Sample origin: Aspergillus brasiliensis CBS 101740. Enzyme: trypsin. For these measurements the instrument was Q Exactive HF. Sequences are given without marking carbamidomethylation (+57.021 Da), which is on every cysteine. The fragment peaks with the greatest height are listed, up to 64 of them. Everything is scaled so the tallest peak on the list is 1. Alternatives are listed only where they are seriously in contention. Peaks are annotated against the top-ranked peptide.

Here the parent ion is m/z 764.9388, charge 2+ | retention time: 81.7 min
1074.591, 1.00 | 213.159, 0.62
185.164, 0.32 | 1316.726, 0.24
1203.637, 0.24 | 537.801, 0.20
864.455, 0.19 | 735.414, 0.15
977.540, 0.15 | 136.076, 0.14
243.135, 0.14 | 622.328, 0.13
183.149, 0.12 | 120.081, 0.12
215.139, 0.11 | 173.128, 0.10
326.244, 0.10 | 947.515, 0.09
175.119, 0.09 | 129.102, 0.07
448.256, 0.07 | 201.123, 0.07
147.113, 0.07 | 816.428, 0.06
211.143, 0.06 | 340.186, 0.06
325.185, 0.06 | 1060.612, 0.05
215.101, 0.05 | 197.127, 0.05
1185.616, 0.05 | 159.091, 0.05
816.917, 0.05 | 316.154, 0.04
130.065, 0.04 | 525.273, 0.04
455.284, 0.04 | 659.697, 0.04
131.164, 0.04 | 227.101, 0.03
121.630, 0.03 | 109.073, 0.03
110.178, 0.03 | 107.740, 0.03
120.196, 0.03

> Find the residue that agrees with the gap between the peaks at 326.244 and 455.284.
Gap 129.040: glutamate (E), residue mass 129.043.

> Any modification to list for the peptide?
Modifications to report: none.

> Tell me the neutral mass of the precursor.
Mass (neutral) 1527.863 Da, computed as (m/z − 1.00728) × 2.

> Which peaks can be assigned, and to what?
[(1074.591, "y9"), (213.159, "b2"), (185.164, "a2"), (1316.726, "y11"), (1203.637, "y10"), (537.801, "y9^2+"), (864.455, "y7"), (735.414, "y6"), (977.540, "y8"), (243.135, "int IE"), (622.328, "y5"), (183.149, "int PL-CO"), (120.081, "immonium F"), (215.139, "int LT"), (326.244, "b3"), (175.119, "y1"), (211.143, "int PL"), (340.186, "int IEP"), (197.127, "int LT-H2O"), (1185.616, "y10-H2O"), (455.284, "b4"), (227.101, "int EP")]

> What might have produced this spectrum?
IVIEPLELTQAFR
Match confidence: near certain, 99%